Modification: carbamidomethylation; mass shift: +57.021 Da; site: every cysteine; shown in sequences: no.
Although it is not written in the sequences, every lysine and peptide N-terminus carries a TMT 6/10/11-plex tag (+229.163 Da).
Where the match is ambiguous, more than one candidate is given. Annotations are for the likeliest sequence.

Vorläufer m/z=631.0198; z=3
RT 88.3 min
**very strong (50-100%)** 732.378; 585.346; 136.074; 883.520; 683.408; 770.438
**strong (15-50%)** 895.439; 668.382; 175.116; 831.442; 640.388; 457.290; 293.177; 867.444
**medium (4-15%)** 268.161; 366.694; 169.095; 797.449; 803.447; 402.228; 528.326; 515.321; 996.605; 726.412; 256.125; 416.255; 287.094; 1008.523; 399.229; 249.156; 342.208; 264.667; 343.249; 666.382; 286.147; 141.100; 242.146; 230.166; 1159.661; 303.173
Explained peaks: 175.116: y1 | 303.173: y2 | 416.255: y3 | 515.321: y4 | 683.408: y6 | 342.208: y6²⁺ | 770.438: y7 | 883.520: y8 | 996.605: y9 | 1159.661: y10 | 343.249: b1 | 457.290: b2 | 528.326: b3 | 585.346: b4 | 732.378: b5 | 895.439: b6 | 1008.523: b7 | 286.147: y2-NH3 | 399.229: y3-NH3 | 666.382: y6-NH3 | 668.382: b5-CH4SO | 831.442: b6-CH4SO | 867.444: a6 | 141.100: int. PA-CO | 169.095: int. PA | 242.146: int. LQ | 256.125: int. SPA | 268.161: int. PAV | 136.074: imm. Y | 230.166: intact tag
Putative peptide: INAGM(ox)YILSPAVLQR
How sure: high
Elemental formula: C82[13C]4H144N21[15N]O23S
Theoretical neutral mass: 1890.0600 Da
Share of listed intensity explained: 87%
Bond coverage: 13 of 14
From protein: Mannose-1-phosphate guanylyltransferase catalytic subunit beta (Gmppb, Q8BTZ7)
Position in protein: 171-185
Organism: Mus musculus
Precursor neutral mass: 1890.038 Da

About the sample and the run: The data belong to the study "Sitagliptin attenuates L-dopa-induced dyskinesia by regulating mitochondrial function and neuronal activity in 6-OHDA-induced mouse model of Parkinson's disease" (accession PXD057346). Species sampled: Mus musculus. Proteins were digested with trypsin. Which instrument and fragmentation? Orbitrap Exploris 240 and HCD.